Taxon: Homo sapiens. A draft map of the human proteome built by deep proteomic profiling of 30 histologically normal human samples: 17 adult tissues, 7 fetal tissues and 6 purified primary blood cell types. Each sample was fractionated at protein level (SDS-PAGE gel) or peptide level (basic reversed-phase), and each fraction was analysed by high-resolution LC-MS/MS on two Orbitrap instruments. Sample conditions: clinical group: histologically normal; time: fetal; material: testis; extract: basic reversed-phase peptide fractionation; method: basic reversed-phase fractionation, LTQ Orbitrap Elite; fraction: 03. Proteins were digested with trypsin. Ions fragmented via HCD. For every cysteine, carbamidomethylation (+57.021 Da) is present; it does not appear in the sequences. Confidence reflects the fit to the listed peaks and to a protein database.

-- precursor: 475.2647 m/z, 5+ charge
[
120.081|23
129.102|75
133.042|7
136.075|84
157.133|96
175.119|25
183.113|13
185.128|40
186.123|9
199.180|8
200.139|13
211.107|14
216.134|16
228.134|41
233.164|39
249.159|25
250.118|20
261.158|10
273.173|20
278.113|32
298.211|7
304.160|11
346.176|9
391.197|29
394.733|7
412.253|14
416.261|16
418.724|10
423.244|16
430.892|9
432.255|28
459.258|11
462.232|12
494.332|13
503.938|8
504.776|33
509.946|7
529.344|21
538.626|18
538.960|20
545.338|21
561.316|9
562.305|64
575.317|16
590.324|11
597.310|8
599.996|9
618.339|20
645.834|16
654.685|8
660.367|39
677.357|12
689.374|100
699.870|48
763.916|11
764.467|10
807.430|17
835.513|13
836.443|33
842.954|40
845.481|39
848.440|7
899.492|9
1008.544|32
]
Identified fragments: y1 (175.119) | y2 (304.160) | y3 (432.255) | y4 (545.338) | y4(2+) (273.173) | y5 (660.367) | y6(2+) (394.733) | y7 (845.481) | y7(2+) (423.244) | y8 (1008.544) | y8(2+) (504.776) | y9(2+) (561.316) | y10(2+) (618.339) | y11(2+) (699.870) | y12(2+) (763.916) | y13(2+) (807.430) | y13(3+) (538.626) | y14(2+) (842.954) | y14(3+) (562.305) | y15(2+) (899.492) | y15(3+) (599.996) | b2 (185.128) | b3 (298.211) | b4 (412.253) | b5 (575.317) | a2 (157.133) | internal GK (186.123) | internal LN-CO (200.139) | internal SK (216.134) | internal LN (228.134) | internal NY-CO (250.118) | internal NY (278.113) | internal LNY (391.197) | internal NYIA (462.232) | Y immonium (136.075) | y13(3+)+i (538.960)
Match: AILNYIASKYNLYGKDIKER, firm, 99%
Modifications: none | Calculated mass: 2371.2900 Da | Precursor mass error: -1.2 ppm | Share of listed intensity explained: 64% | Precursor neutral mass: 2371.287 Da